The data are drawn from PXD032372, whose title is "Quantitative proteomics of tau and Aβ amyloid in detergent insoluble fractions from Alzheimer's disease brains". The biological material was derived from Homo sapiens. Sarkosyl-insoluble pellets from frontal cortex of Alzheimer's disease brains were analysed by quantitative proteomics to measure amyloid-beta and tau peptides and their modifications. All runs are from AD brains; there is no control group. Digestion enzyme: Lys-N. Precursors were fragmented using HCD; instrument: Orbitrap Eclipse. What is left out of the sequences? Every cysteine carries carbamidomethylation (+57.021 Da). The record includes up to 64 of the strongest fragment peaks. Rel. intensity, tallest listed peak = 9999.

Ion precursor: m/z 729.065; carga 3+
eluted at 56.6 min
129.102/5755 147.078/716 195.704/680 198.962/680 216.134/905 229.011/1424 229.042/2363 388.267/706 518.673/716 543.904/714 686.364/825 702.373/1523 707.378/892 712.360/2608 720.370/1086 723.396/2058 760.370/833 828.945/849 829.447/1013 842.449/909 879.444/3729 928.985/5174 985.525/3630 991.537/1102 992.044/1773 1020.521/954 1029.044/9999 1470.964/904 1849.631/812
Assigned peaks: 760.370 (y6) | 879.444 (y15^2+) | 928.985 (y16^2+) | 985.525 (y17^2+) | 1029.044 (y18^2+) | 686.364 (y18^3+) | 216.134 (b2) | 1020.521 (y18-NH3^2+) | 723.396 (precursor-NH3^3+)
Peptide matches:
#1 KSIVTLQRGSLNQVQRWDG 90%
Modified residues: none
Monoisotopic mass: 2184.1763 Da
Matched intensity: 51%
Bonds covered: 5 of 18
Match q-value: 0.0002
Source protein: Myelin P2 protein (PMP2, P02689)
Protein positions: 82-100
Species: Homo sapiens
Neutral mass: 2184.173 Da